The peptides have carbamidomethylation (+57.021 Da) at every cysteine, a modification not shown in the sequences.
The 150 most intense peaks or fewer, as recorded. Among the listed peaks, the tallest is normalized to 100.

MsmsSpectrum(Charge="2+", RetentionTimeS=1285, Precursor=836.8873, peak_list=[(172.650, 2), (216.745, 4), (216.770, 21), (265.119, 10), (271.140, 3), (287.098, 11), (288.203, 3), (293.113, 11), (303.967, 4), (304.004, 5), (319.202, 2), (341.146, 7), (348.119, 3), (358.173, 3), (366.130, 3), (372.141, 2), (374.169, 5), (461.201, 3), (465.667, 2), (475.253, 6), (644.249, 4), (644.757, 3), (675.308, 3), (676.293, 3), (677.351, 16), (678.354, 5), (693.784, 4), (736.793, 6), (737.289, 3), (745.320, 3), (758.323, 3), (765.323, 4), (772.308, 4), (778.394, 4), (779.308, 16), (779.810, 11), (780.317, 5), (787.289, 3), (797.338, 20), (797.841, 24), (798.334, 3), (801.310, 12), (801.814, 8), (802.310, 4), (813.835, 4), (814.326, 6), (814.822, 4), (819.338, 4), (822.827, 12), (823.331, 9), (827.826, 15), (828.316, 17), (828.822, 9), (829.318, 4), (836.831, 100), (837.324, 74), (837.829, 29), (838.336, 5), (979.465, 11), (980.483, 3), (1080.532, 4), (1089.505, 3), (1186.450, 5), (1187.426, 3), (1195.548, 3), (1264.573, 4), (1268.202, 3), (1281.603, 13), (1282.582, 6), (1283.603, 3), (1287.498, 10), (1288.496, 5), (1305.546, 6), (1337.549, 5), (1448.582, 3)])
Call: EYVSNTSNTPSSSATK (confidence 90%)
Modified residues: none; Bonds covered: 7 of 15; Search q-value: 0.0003; Neutral mass: 1671.760 Da
Ion assignments: 265.119 (a2+); 293.113 (b2+); 319.202 (y3+); 374.169 (b3-H2O+); 461.201 (b4-H2O+); 475.253 (y5-H2O+); 676.293 (b6-H2O+); 677.351 (y7+); 678.354 (y7+ iso1); 778.394 (y8+); 979.465 (y10+); 1080.532 (y11+); 1264.573 (y13-NH3+); 1281.603 (y13+); 1337.549 (b13-NH3+)

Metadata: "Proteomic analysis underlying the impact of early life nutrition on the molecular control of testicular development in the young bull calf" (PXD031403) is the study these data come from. Organism of origin: Bos taurus. Experimental condition: material: testes parenchyma. Proteolysis: trypsin. Instrument and fragmentation method: Q Exactive, HCD.